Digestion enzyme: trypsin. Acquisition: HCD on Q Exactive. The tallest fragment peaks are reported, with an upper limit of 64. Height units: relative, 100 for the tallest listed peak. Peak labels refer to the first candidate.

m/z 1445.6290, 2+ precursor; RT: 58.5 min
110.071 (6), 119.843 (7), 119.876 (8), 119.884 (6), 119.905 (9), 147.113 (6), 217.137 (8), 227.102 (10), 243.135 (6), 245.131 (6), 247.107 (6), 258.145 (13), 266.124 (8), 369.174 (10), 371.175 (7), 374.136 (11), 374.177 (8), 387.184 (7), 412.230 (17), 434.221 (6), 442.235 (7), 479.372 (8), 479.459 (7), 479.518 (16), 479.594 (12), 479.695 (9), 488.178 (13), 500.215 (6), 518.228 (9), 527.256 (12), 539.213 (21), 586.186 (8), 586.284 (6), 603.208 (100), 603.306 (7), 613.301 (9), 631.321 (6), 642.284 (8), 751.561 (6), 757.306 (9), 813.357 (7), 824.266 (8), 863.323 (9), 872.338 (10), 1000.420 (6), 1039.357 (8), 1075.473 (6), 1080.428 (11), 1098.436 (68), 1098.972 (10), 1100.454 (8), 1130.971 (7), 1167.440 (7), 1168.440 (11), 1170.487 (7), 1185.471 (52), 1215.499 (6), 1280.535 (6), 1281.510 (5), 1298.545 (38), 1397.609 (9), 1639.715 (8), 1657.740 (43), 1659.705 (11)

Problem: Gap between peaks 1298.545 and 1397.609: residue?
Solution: That is a gap of 99.064, so it matches valine (V) (residue mass 99.068).

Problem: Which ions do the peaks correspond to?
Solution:
y1	147.113
y3	412.230
y4	527.256
y5	642.284
y6	757.306
y7	872.338
y9	1098.436
y10	1185.471
y11	1298.545
y12	1397.609
y14	1657.740
b2	245.131
b3	374.177
b5	518.228
b6	631.321
y2-NH3	258.145
y9-H2O	1080.428
y10-H2O	1167.440
y10-NH3	1168.440
y11-H2O	1280.535
y11-NH3	1281.510
y14-H2O	1639.715
b5-H2O	500.215
b6-H2O	613.301
b11-H2O	1215.499
a2	217.137
internal PE	227.102
internal LE	243.135
internal HQ	266.124
internal PEM(ox)	374.136
internal PEM(ox)N	488.178
internal PEM(ox)ND	603.208
H immonium	110.071

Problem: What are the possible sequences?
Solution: {"MLESGLPEM(ox)NDPYVLSPEDDDDHQK": "high"}

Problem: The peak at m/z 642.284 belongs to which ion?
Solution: You are looking at y5 at m/z 642.284, which corresponds to the last 5 residues (DDHQK), charge 1+.